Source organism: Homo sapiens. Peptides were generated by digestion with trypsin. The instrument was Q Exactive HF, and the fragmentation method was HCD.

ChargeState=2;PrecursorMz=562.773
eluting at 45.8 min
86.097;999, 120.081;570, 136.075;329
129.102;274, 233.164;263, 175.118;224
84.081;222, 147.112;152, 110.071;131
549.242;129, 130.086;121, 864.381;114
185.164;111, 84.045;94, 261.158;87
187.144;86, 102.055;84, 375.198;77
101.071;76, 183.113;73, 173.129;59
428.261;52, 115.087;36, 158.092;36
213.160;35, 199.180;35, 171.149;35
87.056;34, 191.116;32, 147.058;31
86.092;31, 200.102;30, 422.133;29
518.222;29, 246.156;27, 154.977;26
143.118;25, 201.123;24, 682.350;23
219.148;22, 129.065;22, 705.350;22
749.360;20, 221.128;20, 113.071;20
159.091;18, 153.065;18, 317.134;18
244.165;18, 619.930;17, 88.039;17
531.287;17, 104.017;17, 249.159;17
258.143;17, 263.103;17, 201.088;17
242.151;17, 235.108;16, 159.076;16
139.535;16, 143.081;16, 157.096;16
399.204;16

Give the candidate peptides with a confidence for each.
LFDSIC(+71.04)NNK, very strong

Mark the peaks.
147.112 (y1); 375.198 (y3); 549.242 (y4); 749.360 (y6); 261.158 (b2); 864.381 (b7); 129.102 (y1-H2O); 130.086 (y1-NH3); 233.164 (a2); 173.129 (SI-CO internal); 183.113 (SI-H2O internal); 201.123 (SI internal); 235.108 (FD-CO internal); 263.103 (FD internal); 84.081 (immonium K-NH3); 86.097 (immonium L/I); 87.056 (immonium N); 88.039 (immonium D); 120.081 (immonium F)

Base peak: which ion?
The m/z 86.097 peak is immonium L/I, meaning the immonium ion of leucine or isoleucine.